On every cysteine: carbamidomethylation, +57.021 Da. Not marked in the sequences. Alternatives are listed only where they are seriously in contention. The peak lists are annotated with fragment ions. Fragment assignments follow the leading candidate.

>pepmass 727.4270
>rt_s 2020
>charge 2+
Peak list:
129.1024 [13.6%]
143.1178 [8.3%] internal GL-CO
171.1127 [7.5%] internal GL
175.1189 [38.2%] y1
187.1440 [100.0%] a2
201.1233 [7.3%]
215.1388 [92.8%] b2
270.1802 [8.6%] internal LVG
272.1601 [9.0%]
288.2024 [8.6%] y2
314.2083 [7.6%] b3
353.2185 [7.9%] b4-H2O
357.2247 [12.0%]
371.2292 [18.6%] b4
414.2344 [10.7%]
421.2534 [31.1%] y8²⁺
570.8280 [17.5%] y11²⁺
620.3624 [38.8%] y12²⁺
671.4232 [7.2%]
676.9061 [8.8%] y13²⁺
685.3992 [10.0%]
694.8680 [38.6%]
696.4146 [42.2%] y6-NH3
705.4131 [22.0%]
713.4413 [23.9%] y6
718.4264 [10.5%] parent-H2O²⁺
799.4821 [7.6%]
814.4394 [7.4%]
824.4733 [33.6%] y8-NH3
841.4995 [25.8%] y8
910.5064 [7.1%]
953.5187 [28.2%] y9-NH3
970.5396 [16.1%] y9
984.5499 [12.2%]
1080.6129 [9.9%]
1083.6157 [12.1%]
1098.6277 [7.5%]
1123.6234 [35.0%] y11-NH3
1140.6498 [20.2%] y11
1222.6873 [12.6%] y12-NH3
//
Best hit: TLVGLEGAPATRLR - 0.99
PTMs: none
Monoisotopic mass: 1452.8413 Da
Bond coverage: 9 of 13

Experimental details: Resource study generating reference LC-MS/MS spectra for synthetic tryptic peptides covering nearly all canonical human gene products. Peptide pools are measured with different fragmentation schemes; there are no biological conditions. Sample details: run type: standard. Precursors were fragmented using HCD. Origin: chemical peptide synthesis.